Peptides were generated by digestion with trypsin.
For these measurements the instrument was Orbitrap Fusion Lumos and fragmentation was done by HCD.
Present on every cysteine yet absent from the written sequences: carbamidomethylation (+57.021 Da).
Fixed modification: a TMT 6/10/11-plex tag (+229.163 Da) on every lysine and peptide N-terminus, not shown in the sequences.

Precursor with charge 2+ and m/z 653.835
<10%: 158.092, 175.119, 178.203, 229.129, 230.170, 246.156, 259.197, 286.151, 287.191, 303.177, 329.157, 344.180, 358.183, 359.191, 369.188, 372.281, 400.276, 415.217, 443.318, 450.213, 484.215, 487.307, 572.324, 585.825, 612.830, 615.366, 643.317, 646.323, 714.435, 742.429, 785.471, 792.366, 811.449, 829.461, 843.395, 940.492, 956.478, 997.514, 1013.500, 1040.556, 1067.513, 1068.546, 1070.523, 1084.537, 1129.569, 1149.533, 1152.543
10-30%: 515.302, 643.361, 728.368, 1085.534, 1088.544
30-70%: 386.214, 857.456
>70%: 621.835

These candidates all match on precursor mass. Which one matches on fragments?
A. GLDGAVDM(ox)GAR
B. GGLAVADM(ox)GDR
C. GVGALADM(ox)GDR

The answer is A. Matched b and y ions stand at 12 for A, 2 for B and 2 for C.

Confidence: confident
Assigned peaks: 175.119 is y1, 246.156 is y2, 303.177 is y3, 450.213 is y4, 792.366 is y8, 287.191 is b1, 400.276 is b2, 515.302 is b3, 572.324 is b4, 643.361 is b5, 742.429 is b6, 857.456 is b7, 158.092 is y1-NH3, 229.129 is y2-NH3, 286.151 is y3-NH3, 386.214 is y4-CH4SO, 728.368 is y8-CH4SO, 843.395 is y9-CH4SO, 956.478 is y10-CH4SO, 940.492 is b8-CH4SO, 997.514 is b9-CH4SO, 1068.546 is b10-CH4SO, 259.197 is a1, 372.281 is a2, 487.307 is a3, 615.366 is a5, 714.435 is a6, 829.461 is a7, 621.835 is p-CH4SO²⁺, 230.170 is cleaved tag